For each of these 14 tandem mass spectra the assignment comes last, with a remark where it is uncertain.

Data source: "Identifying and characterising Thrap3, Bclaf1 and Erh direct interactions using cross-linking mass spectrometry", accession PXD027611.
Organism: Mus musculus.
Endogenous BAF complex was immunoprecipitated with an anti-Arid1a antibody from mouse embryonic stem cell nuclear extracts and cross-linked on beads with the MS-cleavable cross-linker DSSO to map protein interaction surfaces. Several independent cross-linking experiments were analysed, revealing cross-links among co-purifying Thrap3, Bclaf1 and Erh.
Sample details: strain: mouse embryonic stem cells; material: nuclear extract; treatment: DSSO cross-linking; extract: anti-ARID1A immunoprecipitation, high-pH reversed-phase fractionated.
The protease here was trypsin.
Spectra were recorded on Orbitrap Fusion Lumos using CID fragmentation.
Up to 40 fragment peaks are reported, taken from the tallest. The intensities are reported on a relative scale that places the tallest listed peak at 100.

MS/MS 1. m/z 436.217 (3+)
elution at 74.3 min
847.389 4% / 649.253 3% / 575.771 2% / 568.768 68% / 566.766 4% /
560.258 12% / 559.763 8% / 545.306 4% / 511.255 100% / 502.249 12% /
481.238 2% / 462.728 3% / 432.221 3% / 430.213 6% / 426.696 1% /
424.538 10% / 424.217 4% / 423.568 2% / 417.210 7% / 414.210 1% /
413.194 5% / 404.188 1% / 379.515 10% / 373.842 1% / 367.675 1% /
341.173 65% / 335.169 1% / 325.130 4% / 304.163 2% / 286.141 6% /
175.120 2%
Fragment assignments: y1 +R (175.120), y2 +E (304.163), y3 +Q (432.221), y4 +L (545.306), y6++ +E[Cation:Ca]I (413.194), y7++ +V (462.728), y8++ +P (511.255), y8+++ (341.173), y9++ +D (568.768), y9+++ (379.515), y10+++ +L (417.210), b3 +GLD (286.141), b6 +PVE[Cation:Ca] (649.253), y3-H2O (414.210), y6-H2O++ (404.188), y8-H2O++ (502.249), y9-H2O++ (559.763), y9-NH3++ (560.258), precursor-H2O+++ (430.213)
Sequence: GLDPVEILQER and a calcium ion in place of two protons (+37.947 Da), position not fixed by the fragments, 90%

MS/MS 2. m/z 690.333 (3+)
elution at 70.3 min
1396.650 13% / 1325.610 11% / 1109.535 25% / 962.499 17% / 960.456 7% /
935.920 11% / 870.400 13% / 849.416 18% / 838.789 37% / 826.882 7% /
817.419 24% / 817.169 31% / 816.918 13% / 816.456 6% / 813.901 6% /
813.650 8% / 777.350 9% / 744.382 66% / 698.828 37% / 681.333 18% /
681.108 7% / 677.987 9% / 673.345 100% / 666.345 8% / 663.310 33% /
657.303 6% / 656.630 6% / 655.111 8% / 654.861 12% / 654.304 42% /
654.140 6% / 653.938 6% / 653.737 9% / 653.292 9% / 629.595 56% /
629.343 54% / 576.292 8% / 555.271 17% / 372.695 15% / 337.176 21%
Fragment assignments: y4 (576.292), y5 +P (673.345), y5++ (337.176), y6 +A (744.382), y6++ (372.695), y8 +SE (960.456), b6 (653.292), b8 +PV (849.416), b9 +L (962.499), b10 +M[Oxidation] (1109.535), b10++ (555.271), b12 +SE (1325.610), b12++ (663.310), b13 +A (1396.650), b13++ (698.828), b12-H2O++ (654.304)
Sequence: [Formyl]-SEASLHPVLM[Oxidation]SEAPWNTR, 15% / SEAS[Formyl]LHPVLM[Oxidation]SEAPWNTR, 5% / S[Formyl]EASLHPVLM[Oxidation]SEAPWNTR, 5%

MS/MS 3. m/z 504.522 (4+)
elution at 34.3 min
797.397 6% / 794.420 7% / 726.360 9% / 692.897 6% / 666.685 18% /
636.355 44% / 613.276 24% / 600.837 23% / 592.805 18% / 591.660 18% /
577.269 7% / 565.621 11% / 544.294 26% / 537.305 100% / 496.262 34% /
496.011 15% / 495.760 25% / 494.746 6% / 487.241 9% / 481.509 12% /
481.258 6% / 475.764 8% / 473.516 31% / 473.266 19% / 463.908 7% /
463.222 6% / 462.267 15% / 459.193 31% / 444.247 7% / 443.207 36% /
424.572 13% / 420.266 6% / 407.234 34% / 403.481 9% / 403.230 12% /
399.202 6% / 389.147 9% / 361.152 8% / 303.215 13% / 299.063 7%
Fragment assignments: y2 +KR (303.215), y7++ (407.234), y8++ +H (475.764), y9++ +H (544.294), y10++ +I (600.837), y11++ +A (636.355), y11+++ (424.572), y12++ +I (692.897), y12+++ (462.267), y15+++ +PGA (537.305), y15++++ (403.230), y16+++ +Y (591.660), b3-NH3 (389.147), b6-H2O (613.276), b7-H2O (726.360), b8-H2O (797.397), b11-H2O++ (592.805), y15++++ 13C (403.481)
Sequence: QNYPGAIAIHHPNVAEKR, 99%
Mods: none
Chemical formula: C89H139N29O25
Share of listed intensity explained: 55%
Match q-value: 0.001

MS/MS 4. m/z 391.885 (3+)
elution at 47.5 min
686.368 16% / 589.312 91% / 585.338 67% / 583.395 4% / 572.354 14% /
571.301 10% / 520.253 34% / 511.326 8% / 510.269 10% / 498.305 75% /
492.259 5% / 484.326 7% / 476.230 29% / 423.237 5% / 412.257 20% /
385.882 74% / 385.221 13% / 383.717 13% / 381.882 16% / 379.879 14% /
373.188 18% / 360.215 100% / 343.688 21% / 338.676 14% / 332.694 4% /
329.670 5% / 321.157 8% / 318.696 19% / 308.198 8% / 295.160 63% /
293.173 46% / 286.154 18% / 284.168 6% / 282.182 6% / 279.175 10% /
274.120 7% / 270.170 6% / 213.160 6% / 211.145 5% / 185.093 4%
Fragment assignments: y3 +TFR (423.237), y4 +S[Dehydrated] (492.259), y5 +P (589.312), y5++ (295.160), y6++ +S (338.676), b3 +RID (385.221), b4 +I (498.305), b5 +S (585.338), b5++ (293.173), y5-H2O (571.301), y5-H2O++ (286.154), y6-H2O++ (329.670), b5-H2O++ (284.168), b6-H2O++ (332.694), precursor-H2O+++ (385.882), internal-SP (185.093)
Sequence: RIDISPS[Dehydrated]TFR, 75%

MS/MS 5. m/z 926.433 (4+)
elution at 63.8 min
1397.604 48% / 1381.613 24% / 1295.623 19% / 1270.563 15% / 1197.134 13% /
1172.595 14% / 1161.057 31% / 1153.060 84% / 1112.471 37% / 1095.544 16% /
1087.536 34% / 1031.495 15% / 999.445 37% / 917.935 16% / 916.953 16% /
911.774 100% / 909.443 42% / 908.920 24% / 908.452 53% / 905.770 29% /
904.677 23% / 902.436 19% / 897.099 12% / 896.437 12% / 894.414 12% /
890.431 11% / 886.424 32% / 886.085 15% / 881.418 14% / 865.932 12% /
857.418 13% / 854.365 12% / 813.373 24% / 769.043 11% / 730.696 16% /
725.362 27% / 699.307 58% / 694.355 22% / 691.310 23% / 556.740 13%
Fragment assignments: y10 (1112.471), y10++ (556.740), y13 +PST (1397.604), y13++ (699.307), b22++ (1087.536), b23++ +M (1153.060), b26++ +PST (1295.623)
Sequence: VRTEPGIGPEGNMGTGAPQPNLMPSTPDSGM[Oxidation]YSPSR as its M+1 isotope, 50%

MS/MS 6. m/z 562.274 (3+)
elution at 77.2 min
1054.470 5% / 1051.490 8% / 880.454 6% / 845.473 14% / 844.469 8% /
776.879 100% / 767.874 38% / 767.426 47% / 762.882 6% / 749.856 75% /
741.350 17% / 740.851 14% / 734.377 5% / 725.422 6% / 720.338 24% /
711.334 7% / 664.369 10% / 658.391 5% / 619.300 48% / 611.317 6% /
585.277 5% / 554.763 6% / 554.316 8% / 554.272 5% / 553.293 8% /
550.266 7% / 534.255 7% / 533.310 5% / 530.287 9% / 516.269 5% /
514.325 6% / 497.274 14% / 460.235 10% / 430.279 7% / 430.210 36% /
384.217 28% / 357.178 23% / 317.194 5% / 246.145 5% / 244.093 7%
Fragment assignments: y2 +LN (246.145), y9++ (585.277), y12++ +SEL (749.856), b5 (516.269), b11++ (619.300), b12++ +W[Oxidation] (720.338), b13++ +L (776.879), y3-H2O (430.210), y12-H2O++ (740.851), y12-NH3++ (741.350), b12-H2O++ (711.334), b13-H2O++ (767.874), internal-QD (244.093)
Sequence: SVSELPIMHQDW[Oxidation]LN, 30% / SVSELPIM[Oxidation]HQDWLN, 25%

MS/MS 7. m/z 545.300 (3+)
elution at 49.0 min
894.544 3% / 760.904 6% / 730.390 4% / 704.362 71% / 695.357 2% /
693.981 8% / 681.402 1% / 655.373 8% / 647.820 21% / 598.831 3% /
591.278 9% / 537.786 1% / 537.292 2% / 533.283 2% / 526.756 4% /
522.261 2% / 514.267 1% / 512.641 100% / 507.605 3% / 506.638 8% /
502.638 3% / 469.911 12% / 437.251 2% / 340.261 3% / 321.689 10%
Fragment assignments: y5++ (321.689), y8++ +RSS[Phospho] (526.756), y9++ +E (591.278), y10++ +L (647.820), y11++ +L (704.362), y11+++ (469.911), y12++ +L (760.904), y12+++ (507.605), b3 +LLL (340.261), b12++ (730.390), y10-H3PO4++ (598.831), y11-H3PO4++ (655.373), y11-H2O++ (695.357), b8-H3PO4 (894.544), b12-H3PO4++ (681.402), precursor-H3PO4+++ (512.641)
Sequence: LLLLERSS[Phospho]PVRDR, 80% / LLLLERS[Phospho]SPVRDR, 15%

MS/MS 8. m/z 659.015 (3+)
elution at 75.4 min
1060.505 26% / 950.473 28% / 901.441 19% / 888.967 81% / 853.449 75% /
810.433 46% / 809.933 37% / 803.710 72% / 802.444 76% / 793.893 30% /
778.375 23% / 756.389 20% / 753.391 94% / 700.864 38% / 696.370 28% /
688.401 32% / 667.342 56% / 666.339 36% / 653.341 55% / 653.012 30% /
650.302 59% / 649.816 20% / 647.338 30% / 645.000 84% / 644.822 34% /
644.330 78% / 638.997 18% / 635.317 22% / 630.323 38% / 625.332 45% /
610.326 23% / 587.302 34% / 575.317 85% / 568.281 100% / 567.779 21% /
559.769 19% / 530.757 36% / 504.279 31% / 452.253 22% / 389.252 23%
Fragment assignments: no ion series assigned
Sequence: unassigned

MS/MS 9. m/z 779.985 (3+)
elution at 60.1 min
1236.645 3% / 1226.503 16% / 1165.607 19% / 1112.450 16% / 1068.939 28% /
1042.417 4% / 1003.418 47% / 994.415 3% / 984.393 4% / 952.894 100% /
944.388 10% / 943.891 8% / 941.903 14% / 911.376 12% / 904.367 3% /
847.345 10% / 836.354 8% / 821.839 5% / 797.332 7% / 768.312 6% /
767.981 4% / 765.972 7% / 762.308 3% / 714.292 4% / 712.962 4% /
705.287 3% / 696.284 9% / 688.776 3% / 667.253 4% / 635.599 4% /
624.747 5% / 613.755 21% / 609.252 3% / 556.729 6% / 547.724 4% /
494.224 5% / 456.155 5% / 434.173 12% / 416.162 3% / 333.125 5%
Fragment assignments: no ion series assigned
Sequence: unknown

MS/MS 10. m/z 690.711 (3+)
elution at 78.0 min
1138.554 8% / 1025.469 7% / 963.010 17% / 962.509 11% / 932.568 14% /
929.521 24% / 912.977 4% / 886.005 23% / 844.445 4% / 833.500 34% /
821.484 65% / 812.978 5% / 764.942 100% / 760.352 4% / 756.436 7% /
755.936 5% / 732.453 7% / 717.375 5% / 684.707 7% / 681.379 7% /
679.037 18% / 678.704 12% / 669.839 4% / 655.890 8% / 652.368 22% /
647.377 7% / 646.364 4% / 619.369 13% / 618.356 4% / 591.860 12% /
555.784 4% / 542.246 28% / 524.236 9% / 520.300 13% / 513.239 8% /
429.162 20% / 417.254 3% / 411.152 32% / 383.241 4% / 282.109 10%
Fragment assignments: y3 +HVK (383.241), y4 +H (520.300), y5 +V (619.369), y6 +I (732.453), y7 +T (833.500), y7++ (417.254), y8 +V (932.568), y10++ +HI (591.860), y11++ +Q (655.890), y13++ +FA (764.942), y14++ +L (821.484), y15++ +E (886.005), y16++ +S (929.521), y17+++ +P (652.368), b4 (429.162), b5 +L (542.246), b7 +FA (760.352), b9 +QH (1025.469), b9++ (513.239), b10 +I (1138.554), b12++ +VT (669.839), b15++ +IVH (844.445), b16++ +H (912.977), b17++ +V (962.509), y11-NH3++ (647.377), y13-H2O++ (755.936), y13-NH3++ (756.436), y14-NH3++ (812.978), b3-H2O (282.109), b4-H2O (411.152), b5-H2O (524.236), b13-H2O++ (717.375), precursor-H2O+++ (684.707), b17++ 13C (963.010)
Sequence: [Formyl]-SPSELFAQHIVTIVHHVK, 85%
Mods: formylation on the N-terminus
Chemical formula: C95H148N26O26
Share of listed intensity explained: 92%
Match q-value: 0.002

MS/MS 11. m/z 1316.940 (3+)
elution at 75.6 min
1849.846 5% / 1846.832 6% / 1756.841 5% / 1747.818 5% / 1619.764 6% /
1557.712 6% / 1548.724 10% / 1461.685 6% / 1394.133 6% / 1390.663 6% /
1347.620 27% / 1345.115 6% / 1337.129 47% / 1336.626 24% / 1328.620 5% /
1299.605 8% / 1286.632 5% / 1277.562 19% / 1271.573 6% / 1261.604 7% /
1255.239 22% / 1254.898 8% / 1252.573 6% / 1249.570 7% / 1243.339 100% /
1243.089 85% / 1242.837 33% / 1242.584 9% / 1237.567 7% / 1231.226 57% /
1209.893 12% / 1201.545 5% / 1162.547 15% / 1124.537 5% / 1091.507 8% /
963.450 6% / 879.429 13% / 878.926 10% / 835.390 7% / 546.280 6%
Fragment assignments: no ion series assigned
Sequence: unassigned

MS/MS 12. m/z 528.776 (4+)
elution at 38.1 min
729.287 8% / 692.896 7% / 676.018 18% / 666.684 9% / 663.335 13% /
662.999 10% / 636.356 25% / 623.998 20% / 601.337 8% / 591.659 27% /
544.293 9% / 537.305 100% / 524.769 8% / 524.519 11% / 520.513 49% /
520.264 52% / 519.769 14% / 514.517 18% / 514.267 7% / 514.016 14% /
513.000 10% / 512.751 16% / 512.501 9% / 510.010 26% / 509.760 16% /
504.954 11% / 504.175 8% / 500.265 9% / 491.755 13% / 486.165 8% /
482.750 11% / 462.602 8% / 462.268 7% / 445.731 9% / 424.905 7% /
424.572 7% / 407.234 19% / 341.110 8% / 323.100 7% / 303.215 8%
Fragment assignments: y2 +KR (303.215), y7++ (407.234), y9++ +HH (544.293), y11++ +AI (636.356), y11+++ (424.572), y12++ +I (692.896), y12+++ (462.268), y14+++ +GA (504.954), y15+++ +P (537.305), y16+++ +Y (591.659), b3-NH3 (323.100), b4-NH3 (486.165), precursor-NH3++++ (524.519), y11+++ 13C (424.905), y12+++ 13C (462.602), precursor-NH3++++ 13C (524.769)
Sequence: D[Dehydrated]QNYPGAIAIHHPNVAEKR, 35%

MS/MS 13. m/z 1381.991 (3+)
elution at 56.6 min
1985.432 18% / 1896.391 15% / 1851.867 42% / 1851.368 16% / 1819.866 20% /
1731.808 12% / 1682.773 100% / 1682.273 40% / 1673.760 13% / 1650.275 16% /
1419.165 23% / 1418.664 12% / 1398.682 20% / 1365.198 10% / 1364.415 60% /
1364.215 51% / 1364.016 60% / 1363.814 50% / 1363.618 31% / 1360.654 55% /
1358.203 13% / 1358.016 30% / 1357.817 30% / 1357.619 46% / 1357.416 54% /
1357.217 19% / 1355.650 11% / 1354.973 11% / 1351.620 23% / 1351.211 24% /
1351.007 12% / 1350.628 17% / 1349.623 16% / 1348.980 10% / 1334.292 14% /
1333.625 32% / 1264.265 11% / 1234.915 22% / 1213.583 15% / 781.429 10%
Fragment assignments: y12 (1333.625), y26++ (1418.664), y31++ (1682.273), y32++ +V (1731.808), y35++ +PAA (1851.368), y31-CH4SO++ (1650.275), y31-NH3++ (1673.760), y26++ 13C (1419.165), y31++ 13C (1682.773), y35++ 13C (1851.867)
Sequence: SGPLSPAAVPGNQMPPRPPSGQSDSIM[Oxidation]HPSMNQSSIAQDR as its M+1 isotope, 30% / SGPLSPAAVPGNQMPPRPPSGQSDSIMHPSM[Oxidation]NQSSIAQDR as its M+1 isotope, 25%

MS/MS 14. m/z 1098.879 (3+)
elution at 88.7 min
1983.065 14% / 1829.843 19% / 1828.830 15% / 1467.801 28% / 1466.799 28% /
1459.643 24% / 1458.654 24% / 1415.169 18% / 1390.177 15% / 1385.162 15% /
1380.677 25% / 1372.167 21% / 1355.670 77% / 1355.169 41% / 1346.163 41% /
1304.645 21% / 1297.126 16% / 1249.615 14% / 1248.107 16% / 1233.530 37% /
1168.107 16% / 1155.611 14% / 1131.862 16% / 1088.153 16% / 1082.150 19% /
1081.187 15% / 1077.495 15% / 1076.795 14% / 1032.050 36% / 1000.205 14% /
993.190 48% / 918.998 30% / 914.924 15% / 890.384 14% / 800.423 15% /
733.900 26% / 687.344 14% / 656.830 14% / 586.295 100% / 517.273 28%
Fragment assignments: y5 (517.273), y6 +S[Dehydrated] (586.295), y7 +T (687.344), y8 +L (800.423), y11 +NQL (1155.611), y14 +PTL (1466.799), y14++ (733.900), y18++ (918.998), b11 (890.384), b16 (1233.530), b18 +PQ (1458.654), b22 (1828.830), y14 13C (1467.801), b22 13C (1829.843)
Sequence: FGAMGGGGPSAAGGGTPQPTATPTLNQLLTS[Dehydrated]PSSAR, 40%